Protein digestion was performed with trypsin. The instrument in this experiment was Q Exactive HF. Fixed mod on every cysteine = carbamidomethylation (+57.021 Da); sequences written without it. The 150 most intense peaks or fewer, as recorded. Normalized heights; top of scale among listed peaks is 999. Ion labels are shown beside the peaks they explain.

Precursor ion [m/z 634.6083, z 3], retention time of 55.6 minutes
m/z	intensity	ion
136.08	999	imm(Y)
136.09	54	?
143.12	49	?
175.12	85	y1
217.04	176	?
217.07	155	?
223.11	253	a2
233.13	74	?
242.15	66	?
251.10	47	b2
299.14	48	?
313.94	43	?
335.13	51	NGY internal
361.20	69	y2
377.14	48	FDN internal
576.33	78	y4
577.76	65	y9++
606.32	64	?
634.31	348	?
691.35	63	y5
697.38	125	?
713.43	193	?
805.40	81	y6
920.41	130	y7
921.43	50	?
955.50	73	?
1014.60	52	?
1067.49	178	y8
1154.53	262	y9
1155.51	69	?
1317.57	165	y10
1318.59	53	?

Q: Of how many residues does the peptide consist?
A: Residue count: 15.

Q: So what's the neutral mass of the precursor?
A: The neutral mass is 1900.803 Da, from (m/z − 1.00728) × 3.

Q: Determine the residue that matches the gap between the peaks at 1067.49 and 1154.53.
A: A gap of 87.04 fits serine (S), residue mass 87.03.

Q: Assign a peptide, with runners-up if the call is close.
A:
1. YSNGYYSFDNDSKWR (0.99)

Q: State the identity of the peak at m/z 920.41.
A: m/z 920.41 represents y7, namely the last 7 residues (DNDSKWR), charge 1+.

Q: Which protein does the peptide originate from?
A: Glucosyltransferase-S (gtfD, P49331), residues 1179 to 1193.

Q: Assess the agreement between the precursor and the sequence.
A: The deviation from the calculated m/z of 634.6078 is +0.8 ppm.